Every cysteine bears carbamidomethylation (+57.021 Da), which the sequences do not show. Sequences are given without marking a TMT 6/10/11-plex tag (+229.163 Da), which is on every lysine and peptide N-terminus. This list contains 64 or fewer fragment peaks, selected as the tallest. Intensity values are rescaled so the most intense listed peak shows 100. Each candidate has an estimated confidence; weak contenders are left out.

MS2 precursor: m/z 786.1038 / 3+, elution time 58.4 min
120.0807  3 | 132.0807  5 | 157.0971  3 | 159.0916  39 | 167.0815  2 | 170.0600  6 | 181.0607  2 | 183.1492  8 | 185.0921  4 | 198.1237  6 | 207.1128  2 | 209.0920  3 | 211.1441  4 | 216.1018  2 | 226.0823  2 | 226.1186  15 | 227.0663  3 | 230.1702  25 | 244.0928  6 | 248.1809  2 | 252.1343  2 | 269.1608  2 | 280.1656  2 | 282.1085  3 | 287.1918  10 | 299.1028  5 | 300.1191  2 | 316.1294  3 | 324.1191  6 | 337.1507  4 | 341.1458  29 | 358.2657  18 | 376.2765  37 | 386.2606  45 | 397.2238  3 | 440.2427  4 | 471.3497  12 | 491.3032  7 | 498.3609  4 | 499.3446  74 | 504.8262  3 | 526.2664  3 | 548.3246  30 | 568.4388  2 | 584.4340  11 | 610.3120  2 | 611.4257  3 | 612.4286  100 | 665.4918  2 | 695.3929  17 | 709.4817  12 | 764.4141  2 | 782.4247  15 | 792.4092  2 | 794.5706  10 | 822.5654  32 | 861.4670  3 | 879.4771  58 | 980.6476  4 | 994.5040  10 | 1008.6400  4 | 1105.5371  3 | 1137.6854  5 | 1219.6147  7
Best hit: GVILPIWEPQDPSFGDK (firm, 99%)
Mods: only the fixed ones | Chemical formula: C105[13C]8H172N22[15N]2O30 | Calculated monoisotopic mass: 2355.2880 Da | Intensity explained: 92% | Bond coverage: 15 of 16 | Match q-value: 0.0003 | Taxon: Rattus norvegicus | Observed mass: 2355.290 Da
Peak assignments:
120.0807  3 "imm. F" | 132.0807  5 "n/a" | 157.0971  3 "internal-PS-CO" | 159.0916  39 "imm. W" | 167.0815  2 "internal-PS-H2O" | 170.0600  6 "n/a" | 181.0607  2 "n/a" | 183.1492  8 "internal-LP-CO" | 185.0921  4 "internal-PS" | 198.1237  6 "internal-PQ-CO" | 207.1128  2 "n/a" | 209.0920  3 "n/a" | 211.1441  4 "internal-LP" | 216.1018  2 "n/a" | 226.0823  2 "n/a" | 226.1186  15 "internal-PQ" | 227.0663  3 "n/a" | 230.1702  25 "cleaved tag" | 244.0928  6 "internal-QD" | 248.1809  2 "n/a" | 252.1343  2 "n/a" | 269.1608  2 "n/a" | 280.1656  2 "n/a" | 282.1085  3 "internal-DPS-H2O" | 287.1918  10 "b1" | 299.1028  5 "n/a" | 300.1191  2 "internal-DPS" | 316.1294  3 "internal-WE" | 324.1191  6 "n/a" | 337.1507  4 "n/a" | 341.1458  29 "internal-PQD" | 358.2657  18 "a2" | 376.2765  37 "y1" | 386.2606  45 "b2" | 397.2238  3 "internal-PIW" | 440.2427  4 "y6++" | 471.3497  12 "a3" | 491.3032  7 "y2" | 498.3609  4 "n/a" | 499.3446  74 "b3" | 504.8262  3 "n/a" | 526.2664  3 "internal-PIWE" | 548.3246  30 "y3" | 568.4388  2 "n/a" | 584.4340  11 "a4" | 610.3120  2 "y9++" | 611.4257  3 "n/a" | 612.4286  100 "b4" | 665.4918  2 "n/a" | 695.3929  17 "y4" | 709.4817  12 "b5" | 764.4141  2 "y5-H2O" | 782.4247  15 "y5" | 792.4092  2 "n/a" | 794.5706  10 "a6" | 822.5654  32 "b6" | 861.4670  3 "y6-H2O" | 879.4771  58 "y6" | 980.6476  4 "a7" | 994.5040  10 "y7" | 1008.6400  4 "b7" | 1105.5371  3 "y8-NH3" | 1137.6854  5 "b8" | 1219.6147  7 "y9"

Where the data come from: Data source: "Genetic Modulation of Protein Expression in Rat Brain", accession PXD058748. Sample from Rattus norvegicus. Proteolytic enzyme: trypsin. These are HCD spectra acquired on Orbitrap Fusion.